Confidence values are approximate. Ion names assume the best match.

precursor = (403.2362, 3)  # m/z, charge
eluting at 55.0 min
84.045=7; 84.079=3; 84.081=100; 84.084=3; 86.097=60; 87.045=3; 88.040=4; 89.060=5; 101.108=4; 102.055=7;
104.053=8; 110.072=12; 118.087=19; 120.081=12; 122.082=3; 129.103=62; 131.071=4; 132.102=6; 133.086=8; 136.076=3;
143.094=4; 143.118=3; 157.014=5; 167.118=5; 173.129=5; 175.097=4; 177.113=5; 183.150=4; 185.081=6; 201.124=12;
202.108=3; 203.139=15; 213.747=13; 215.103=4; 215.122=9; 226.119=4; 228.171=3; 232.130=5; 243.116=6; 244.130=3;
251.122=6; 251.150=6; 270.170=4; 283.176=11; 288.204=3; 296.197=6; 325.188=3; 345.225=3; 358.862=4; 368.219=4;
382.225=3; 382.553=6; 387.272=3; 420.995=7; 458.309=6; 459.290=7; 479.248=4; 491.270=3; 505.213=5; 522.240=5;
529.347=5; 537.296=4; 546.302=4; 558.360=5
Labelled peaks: 84.081 is immonium K-NH3, 88.040 is immonium D, 101.108 is a1, 104.053 is immonium M, 118.087 is y1, 120.081 is immonium F, 215.103 is y2-NH3, 232.130 is y2, 243.116 is b2-NH3, 459.290 is y4, 505.213 is b4-NH3, 522.240 is b4, 537.296 is b9-NH3²⁺, 558.360 is y5
Match: KMFDKVKVNV - fairly high, 90%
Calculated monoisotopic mass: 1206.6795 Da
Precursor mass error: +6.0 ppm
Explained intensity: 33%
Cleavages seen: 5 of 9
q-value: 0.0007
Protein match: Ras GTPase-activating-like protein IQGAP2 (IQGAP2, Q13576)
Precursor neutral mass: 1206.687 Da
Order not fixed by the main ion series: K1-D4, K7-V8

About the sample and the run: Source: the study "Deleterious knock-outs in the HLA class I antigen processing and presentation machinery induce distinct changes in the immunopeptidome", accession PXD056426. The sample material stems from Homo sapiens. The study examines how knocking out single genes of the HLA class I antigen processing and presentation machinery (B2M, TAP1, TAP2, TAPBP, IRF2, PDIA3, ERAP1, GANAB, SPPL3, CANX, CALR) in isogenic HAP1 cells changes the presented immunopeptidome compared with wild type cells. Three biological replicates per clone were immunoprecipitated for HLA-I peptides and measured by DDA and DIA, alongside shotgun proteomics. Sample conditions: strain: HAP1; material: cultured cells; extract: HLA class I immunopeptides (W6/32 immunoprecipitation). Protease digestion: not performed. MS2 spectra: HCD, acquired on Q Exactive HF.